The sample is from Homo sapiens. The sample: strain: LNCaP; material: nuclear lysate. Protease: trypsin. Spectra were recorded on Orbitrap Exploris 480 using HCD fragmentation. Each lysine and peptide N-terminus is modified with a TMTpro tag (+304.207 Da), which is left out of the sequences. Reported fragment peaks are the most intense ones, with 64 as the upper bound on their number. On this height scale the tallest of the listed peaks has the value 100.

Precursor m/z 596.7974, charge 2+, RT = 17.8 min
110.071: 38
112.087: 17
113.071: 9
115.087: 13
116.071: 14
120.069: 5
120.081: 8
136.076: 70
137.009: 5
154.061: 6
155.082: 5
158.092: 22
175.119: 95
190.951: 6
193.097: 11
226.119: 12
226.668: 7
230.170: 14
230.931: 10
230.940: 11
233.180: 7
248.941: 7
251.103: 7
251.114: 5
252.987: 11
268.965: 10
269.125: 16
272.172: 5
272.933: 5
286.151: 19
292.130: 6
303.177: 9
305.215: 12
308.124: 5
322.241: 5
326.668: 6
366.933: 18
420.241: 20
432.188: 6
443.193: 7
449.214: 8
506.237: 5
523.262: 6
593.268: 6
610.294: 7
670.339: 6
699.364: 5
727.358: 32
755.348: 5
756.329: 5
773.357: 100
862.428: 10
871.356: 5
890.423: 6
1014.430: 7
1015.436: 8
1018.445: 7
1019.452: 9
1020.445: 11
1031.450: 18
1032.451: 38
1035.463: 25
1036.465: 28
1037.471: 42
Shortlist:
#1 DYSGYQR	almost certain
Modifications: only the fixed ones; Molecular formula: C46[13C]7H78N12[15N]2O17; Theoretical neutral mass: 1191.5845 Da; Explained intensity: 50%; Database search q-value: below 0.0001; Organism: Homo sapiens; Stretches of unproven order: none
Interpreted peaks: 175.119: y1; 303.177: y2; 523.262: y4; 610.294: y5; 773.357: y6; 420.241: b1; 670.339: b3; 727.358: b4; 890.423: b5; 158.092: y1-NH3; 286.151: y2-NH3; 449.214: y3-NH3; 506.237: y4-NH3; 593.268: y5-NH3; 755.348: y6-H2O; 756.329: y6-NH3; 699.364: a4; 862.428: a5; 251.103: internal YS; 292.130: internal YQ; 308.124: internal YSG; 112.087: imm R-NH3; 136.076: imm Y; 305.215: cleaved tag